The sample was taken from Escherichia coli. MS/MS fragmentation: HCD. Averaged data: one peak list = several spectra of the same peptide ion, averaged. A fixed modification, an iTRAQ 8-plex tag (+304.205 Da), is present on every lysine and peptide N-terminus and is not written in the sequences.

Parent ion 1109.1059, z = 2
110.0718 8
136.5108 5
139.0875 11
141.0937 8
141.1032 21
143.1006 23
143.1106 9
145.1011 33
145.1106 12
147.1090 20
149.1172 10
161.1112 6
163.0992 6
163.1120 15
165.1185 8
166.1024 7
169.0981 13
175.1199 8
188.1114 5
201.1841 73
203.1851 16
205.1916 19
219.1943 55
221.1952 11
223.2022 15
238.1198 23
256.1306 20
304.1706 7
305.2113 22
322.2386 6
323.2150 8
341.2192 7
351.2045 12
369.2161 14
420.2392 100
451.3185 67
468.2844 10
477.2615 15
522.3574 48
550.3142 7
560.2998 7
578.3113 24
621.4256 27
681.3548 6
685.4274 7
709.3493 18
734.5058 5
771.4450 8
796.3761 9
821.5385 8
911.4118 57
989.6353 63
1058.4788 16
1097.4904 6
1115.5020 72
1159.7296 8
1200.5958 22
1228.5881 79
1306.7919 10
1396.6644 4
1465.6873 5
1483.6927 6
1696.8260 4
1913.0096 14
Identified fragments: y1 +K (451.3185), y2 +A (522.3574), y3 +V (621.4256), y4 +I (734.5058), y5 +S (821.5385), y7 +PA (989.6353), y9 +GI (1159.7296), y10 +F (1306.7919), b1 +D (420.2392), b2 +G (477.2615), b3 +T (578.3113), b4 +M (709.3493), b5 +S (796.3761), b6 +D (911.4118), b7 +F (1058.4788), b8 +G (1115.5020), b9 +I (1228.5881), b11 +PA (1396.6644), b12 +S (1483.6927), b3-H2O (560.2998), b8-H2O (1097.4904), b12-H2O (1465.6873), a3 (550.3142), a4 (681.3548), a9 (1200.5958), PA-CO internal (141.1032), PA internal (169.0981), PAS-H2O internal (238.1198), PAS internal (256.1306), IPAS internal (369.2161), PASIV internal (468.2844), intact tag (305.2113)
Call: DGTMSDFGIPASIVAK
Confidence: 99%
Modifications: only the fixed ones
Molecular formula: C84[13C]14H161N23[15N]2O30S
Monoisotopic mass: 2216.1972 Da
Matched intensity: 64%
From protein: Inducible lysine decarboxylase (cadA, P0A9H3)
Location: 501-516
Residues whose order the peaks leave open: P10-A11